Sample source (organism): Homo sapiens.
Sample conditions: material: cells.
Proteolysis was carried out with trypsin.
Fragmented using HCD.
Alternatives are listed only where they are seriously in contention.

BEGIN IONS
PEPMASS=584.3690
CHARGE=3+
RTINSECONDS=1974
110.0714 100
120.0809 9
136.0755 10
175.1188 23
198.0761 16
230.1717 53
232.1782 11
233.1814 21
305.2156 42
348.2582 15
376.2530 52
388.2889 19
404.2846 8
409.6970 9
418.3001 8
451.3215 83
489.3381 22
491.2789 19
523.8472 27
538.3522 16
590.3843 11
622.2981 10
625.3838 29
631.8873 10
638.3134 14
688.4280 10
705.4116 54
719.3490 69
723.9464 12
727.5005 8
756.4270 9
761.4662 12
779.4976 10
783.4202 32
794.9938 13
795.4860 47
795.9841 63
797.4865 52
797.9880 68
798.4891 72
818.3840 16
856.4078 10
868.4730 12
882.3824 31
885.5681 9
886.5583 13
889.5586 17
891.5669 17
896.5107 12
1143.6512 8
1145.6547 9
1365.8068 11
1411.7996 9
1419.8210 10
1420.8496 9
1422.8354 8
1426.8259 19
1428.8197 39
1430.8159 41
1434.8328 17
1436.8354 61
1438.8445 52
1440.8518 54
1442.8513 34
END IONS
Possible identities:
#1 (tmtpro)-ALTDYK(tmtpro)K(tmtpro), probability 0.99
Chemical formula: C62[13C]21H138N12[15N]6O21 | Theoretical neutral mass: 1750.0811 Da | Precursor error: +2.3 ppm | Matched intensity: 21% | Cleavages seen: 6 of 6 | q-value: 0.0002 | Source protein: E3 ubiquitin-protein ligase RNF187 (RNF187, Q5TA31) | Protein positions: 171-177 | Taxon: Homo sapiens | Order not fixed by the main ion series: none
Explained peaks: 136.0755 [imm Y], 305.2156 [tag ion], 348.2582 [a1], 376.2530 [b1], 451.3215 [y1], 489.3381 [b2], 523.8472 [y3++], 590.3843 [b3], 631.8873 [y5++], 688.4280 [y6++], 705.4116 [b4], 868.4730 [b5]
Likely co-fragmented peptide: (tmtpro)-FTTEIHPSC(cam)VTR, charge 3, m/z 584.64; its peaks: 175.1188 [y1], 622.2981 [y5], 719.3490 [y6], 783.4202 [b4], 856.4078 [y7], 896.5107 [b5]